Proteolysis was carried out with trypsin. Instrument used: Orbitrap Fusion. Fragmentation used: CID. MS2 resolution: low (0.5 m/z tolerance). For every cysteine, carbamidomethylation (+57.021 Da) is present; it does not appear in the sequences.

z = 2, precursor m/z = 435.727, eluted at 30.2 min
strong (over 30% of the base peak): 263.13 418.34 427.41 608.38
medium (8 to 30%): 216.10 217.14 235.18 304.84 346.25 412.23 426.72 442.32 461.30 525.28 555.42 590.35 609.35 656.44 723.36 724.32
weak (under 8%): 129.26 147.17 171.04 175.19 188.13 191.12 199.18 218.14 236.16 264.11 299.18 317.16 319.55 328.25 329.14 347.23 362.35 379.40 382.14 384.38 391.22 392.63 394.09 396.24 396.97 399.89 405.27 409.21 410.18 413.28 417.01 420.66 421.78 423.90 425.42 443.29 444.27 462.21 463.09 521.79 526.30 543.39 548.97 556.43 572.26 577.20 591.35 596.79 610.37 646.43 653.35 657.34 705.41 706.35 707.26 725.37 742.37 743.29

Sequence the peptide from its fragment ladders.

The precursor sits at m/z 435.727 with charge 2+, so the neutral mass is 869.439 Da.

Beginning at water plus a proton (19.018), read the y ions from the C-terminus:
y2 218.14: +199.12 = a gap consistent with A + K/Q
y3 346.25: +128.11 = K/Q
y4 461.30: +115.05 = D
y5 608.38: +147.08 = F
y6 723.36: +114.98 = D
From: last y ion; to: whole peptide (MH+); difference: 147.09 = F

b series | from N-terminus | start H+ (1.007):
b2 263.13: +262.12 = a gap consistent with D + F, or D + M(+15.99), or M + M, or V + Y
b3 410.18: +147.05 = F
b4 525.28: +115.10 = D
What remains between the final b ion and the whole peptide (MH+, less water)? 327.16 = a gap (residues unknown)

From these steps alone: FDFD(K/Q){199.12}.

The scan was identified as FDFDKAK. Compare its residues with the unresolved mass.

AK weighs 199.132, for the gap of 199.12.
Its calculated mass is 869.428 Da, and the precursor gives 869.439.

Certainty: 0.99
Matched peaks:
m/z 218.14: y2 +AK
m/z 346.25: y3 +K
m/z 461.30: y4 +D
m/z 608.38: y5 +F
m/z 304.84: y5 2+
m/z 723.36: y6 +D
m/z 362.35: y6 2+
m/z 263.13: b2 +FD
m/z 410.18: b3 +F
m/z 525.28: b4 +D
m/z 328.25: y3-H2O
m/z 590.35: y5-H2O
m/z 705.41: y6-H2O
m/z 235.18: a2
m/z 426.72: precursor-H2O 2+
m/z 462.21: y4 iso1
m/z 526.30: b4 iso1
m/z 609.35: y5 iso1